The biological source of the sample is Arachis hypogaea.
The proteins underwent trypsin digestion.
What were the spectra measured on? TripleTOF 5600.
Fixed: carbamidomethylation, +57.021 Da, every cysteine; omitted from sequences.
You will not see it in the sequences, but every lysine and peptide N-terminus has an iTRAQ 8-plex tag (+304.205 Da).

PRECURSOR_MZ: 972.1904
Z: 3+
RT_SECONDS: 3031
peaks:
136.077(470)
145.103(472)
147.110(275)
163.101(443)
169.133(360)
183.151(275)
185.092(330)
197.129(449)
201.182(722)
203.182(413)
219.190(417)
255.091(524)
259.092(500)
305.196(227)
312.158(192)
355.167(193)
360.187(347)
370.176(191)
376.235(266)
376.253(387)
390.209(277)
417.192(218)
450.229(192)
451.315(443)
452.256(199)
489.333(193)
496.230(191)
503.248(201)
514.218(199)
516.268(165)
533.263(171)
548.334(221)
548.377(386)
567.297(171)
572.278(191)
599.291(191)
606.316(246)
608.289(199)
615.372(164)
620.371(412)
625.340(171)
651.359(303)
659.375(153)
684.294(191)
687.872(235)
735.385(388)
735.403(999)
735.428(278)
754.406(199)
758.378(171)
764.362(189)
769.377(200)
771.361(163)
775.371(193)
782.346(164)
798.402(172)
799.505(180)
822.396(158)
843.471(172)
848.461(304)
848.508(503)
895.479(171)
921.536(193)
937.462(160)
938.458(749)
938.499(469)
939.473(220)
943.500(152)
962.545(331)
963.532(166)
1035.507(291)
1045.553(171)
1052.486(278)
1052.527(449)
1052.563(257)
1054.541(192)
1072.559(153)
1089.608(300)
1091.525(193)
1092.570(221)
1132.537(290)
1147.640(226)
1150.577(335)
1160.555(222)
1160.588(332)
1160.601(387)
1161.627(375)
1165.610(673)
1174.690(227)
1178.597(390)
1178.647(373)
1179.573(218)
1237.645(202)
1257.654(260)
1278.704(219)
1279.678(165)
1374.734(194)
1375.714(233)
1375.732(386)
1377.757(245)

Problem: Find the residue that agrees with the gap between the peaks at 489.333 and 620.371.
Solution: Gap: 131.038 | Match: methionine (M) | Residue mass: 131.040

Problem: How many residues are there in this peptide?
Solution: 23 residues long.

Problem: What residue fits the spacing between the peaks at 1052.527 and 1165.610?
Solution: The interval measures 113.083 and matches leucine or isoleucine (L/I), residue mass 113.084.

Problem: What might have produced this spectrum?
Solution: ALMDINESPVYVLLNPSINHSQR
P(correct): 0.99

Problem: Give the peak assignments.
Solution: Imm-Y 136.077, y5-H2O++ 312.158, b1 376.253, y3 390.209, b2 489.333, b3 620.371, b4 735.403, y6 754.406, b6 962.545, y9-NH3 1035.507, y9 1052.527, b8-H2O 1160.588, y10 1165.610, b8 1178.597, b9-H2O 1257.654, y11 1278.704, b10 1374.734, y12 1377.757

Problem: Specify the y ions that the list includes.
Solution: y3, y6, y9, y10, y11 and y12.

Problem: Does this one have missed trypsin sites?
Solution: No missed sites.